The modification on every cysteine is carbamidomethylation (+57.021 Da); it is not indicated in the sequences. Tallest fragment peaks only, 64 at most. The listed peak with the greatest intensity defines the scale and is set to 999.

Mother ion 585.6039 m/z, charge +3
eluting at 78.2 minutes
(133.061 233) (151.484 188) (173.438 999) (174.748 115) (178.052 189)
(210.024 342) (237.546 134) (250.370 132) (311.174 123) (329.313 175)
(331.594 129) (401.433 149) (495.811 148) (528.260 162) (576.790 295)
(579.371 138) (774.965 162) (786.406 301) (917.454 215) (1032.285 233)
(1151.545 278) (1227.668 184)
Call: DCGASLPHMAQEVSPR (tentative, 60%); alternatively another sequence or form (tentative, 40%)
Measured neutral mass: 1753.790 Da
Labelled peaks:
- 786.406: y(7)
- 1151.545: y(10)
- 917.454: y(8)

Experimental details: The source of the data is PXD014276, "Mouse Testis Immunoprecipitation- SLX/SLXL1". Origin (species): Mus musculus. Experimental condition: material: testis lysate; treatment: SLX/SLXL1 antibody immunoprecipitation. Proteolysis: trypsin. The fragmentation method was HCD.